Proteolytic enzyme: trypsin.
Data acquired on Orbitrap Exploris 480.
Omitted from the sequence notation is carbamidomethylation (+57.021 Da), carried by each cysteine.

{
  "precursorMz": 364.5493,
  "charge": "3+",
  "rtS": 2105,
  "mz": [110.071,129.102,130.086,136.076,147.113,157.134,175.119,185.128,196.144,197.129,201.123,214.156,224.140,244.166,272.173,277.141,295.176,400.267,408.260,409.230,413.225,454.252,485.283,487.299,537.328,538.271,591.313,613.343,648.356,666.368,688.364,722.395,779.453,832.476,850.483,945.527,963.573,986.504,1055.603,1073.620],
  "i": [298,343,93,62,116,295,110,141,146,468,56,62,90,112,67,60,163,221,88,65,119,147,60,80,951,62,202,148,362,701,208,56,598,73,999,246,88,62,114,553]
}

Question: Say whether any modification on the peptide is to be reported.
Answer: No, none to report.

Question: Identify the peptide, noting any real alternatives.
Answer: QLALEHRPK (0.99)

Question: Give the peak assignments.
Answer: {"y1 +K": 147.113, "y2 +P": 244.166, "y3 +R": 400.267, "y4 +H": 537.328, "y5 +E": 666.368, "y6 +L": 779.453, "y7 +A": 850.483, "y8 +L": 963.573, "b8": 945.527, "y1-H2O": 129.102, "y1-NH3": 130.086, "y5-H2O": 648.356, "y7-H2O": 832.476, "b2-H2O": 224.140, "b3-H2O": 295.176, "b4-H2O": 408.260, "a2": 214.156, "internal LA-CO": 157.134, "internal LA": 185.128, "immonium H": 110.071}

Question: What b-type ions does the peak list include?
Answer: b8.